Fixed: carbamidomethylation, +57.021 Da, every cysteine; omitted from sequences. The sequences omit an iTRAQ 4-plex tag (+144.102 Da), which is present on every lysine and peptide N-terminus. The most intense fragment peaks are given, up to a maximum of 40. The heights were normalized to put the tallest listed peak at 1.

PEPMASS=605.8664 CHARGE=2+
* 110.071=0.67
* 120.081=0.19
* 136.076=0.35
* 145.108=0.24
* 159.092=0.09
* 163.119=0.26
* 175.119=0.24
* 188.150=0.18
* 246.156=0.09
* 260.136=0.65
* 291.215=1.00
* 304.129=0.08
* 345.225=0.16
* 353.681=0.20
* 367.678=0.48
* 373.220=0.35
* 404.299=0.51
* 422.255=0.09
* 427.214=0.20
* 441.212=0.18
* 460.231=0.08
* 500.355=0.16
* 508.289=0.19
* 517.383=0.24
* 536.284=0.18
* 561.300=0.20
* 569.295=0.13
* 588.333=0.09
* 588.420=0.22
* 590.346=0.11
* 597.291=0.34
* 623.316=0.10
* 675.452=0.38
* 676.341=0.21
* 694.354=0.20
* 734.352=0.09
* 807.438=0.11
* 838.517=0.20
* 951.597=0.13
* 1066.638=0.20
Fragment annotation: 291.215 [y(1)], 404.299 [y(2)], 517.383 [y(3)], 588.420 [y(4)], 675.452 [y(5)], 838.517 [y(6)], 951.597 [y(7)], 260.136 [b(1)], 373.220 [b(2)], 536.284 [b(3)], 623.316 [b(4)], 694.354 [b(5)], 807.438 [b(6)], 500.355 [y(3)-NH3], 676.341 [b(5)-H2O], 345.225 [a(2)], 508.289 [a(3)], 136.076 [imm Y], 145.108 [tag ion]
Candidates:
1) DLYSALIK | secure
Modified residues: only the fixed ones
Formula: C51[13C]6H95N11[15N]2O15
Theoretical neutral mass: 1209.7213 Da
Precursor mass error: -2.5 ppm
Order not fixed by the main ion series: none

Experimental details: Sample: Mus musculus. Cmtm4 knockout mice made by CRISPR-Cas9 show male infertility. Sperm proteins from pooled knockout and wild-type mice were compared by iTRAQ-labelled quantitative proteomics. The proteins underwent trypsin digestion. The measurements were made on Q Exactive.